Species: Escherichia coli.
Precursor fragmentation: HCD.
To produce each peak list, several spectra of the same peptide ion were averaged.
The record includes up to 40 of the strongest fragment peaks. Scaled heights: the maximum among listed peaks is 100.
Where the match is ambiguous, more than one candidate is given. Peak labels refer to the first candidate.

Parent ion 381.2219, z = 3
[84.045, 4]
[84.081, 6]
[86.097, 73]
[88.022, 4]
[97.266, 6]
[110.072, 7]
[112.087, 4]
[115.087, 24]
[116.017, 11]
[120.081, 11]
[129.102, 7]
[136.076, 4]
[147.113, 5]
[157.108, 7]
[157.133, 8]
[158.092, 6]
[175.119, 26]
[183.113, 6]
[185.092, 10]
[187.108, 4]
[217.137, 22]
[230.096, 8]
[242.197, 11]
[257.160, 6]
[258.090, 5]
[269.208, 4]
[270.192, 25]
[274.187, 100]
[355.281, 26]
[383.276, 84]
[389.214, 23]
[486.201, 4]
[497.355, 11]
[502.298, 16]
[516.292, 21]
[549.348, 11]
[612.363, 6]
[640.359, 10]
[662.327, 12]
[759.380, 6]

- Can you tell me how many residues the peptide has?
  Its length is 9 residues.

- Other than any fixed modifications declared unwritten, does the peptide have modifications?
  Yes, it is modified: carbamidomethylation on C5.

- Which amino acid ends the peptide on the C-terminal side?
  R = arginine.

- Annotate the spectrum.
  y1 = 175.119, y2 = 274.187, y3 = 389.214, y4 = 502.298, y5 = 662.327, y6 = 759.380, b2 = 270.192, b3 = 383.276, b5 = 640.359, y1-18 = 157.108, y1-17 = 158.092, y2-17 = 257.160, a2 = 242.197, a3 = 355.281, a5 = 612.363, int. PC[Carbamidomethyl]-28 = 230.096, int. PC[Carbamidomethyl] = 258.090, int. PC[Carbamidomethyl]LD = 486.201, Imm-L/I = 86.097, Imm-R-17 = 112.087

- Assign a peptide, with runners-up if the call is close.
  RIIPC[Carbamidomethyl]LDVR
Confidence: secure

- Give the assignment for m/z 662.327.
  For m/z 662.327, the assignment is y5: the last 5 residues (CLDVR), charge 1+.

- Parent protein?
  Imidazole glycerol phosphate synthase subunit HisF (hisF, P60664), residues 5 to 13.